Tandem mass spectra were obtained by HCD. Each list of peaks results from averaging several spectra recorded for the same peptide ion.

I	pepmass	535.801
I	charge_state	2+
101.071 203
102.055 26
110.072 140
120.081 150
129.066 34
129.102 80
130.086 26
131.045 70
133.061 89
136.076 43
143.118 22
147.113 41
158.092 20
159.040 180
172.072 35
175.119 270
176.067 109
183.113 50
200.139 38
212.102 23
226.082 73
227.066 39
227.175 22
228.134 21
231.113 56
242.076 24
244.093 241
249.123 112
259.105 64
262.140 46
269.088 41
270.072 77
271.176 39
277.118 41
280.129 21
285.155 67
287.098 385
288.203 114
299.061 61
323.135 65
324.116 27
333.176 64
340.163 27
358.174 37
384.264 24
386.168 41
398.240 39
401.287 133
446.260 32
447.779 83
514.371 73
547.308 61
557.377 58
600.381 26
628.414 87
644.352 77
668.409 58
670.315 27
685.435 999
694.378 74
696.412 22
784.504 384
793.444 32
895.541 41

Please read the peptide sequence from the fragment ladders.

The precursor's neutral mass is 1069.587 Da, given m/z 535.801 and charge 2+.

y ladder, read from the C-terminal end, beginning with water plus a proton (19.018):
y1 175.119: +156.101 = R
y2 288.203: +113.084 = L/I
y3 401.287: +113.084 = L/I
y4 514.371: +113.084 = L/I
y5 628.414: +114.043 = N
y6 685.435: +57.021 = G
y7 784.504: +99.069 = V
Final y -> MH+: 286.09 = a gap that this step does not resolve

b fragments, read from the N-terminus, starting with one proton (1.007):
b1 159.040: +158.033 = D with the terminal +43.01
b2 287.098: +128.058 = Q
b3 386.168: +99.070 = V
b 670.315: +284.147 = perhaps F + H, or Q + R (order unknown)
Beyond the last b ion, up to the whole peptide (MH+, less water): 382.27 = a gap that this step does not resolve

The peptide that matches is [Carbamyl]-DQVGNILIR, with a calculated mass of 1069.588 Da. The masses do not tell L from I, so that choice is not read from the ladders.

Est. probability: 0.99
Assigned peaks: 685.435 -> y(6), 287.098 -> b(2), 784.504 -> y(7), 175.119 -> y(1), 101.071 -> imm(Q), 159.040 -> b(1), 401.287 -> y(3), 288.203 -> y(2), 628.414 -> y(5), 270.072 -> b(2)-NH3, 514.371 -> y(4), 131.045 -> a(1), 285.155 -> internal-QVG, 259.105 -> a(2), 668.409 -> y(6)-NH3, 895.541 -> y(8)-NH3, 386.168 -> b(3), 269.088 -> b(2)-H2O, 271.176 -> y(2)-NH3, 398.240 -> internal-GNIL, 200.139 -> internal-QV-CO, 358.174 -> a(3), 172.072 -> internal-GN, 670.315 -> b(6), 384.264 -> y(3)-NH3, 227.175 -> internal-IL, 228.134 -> internal-QV, 158.092 -> y(1)-NH3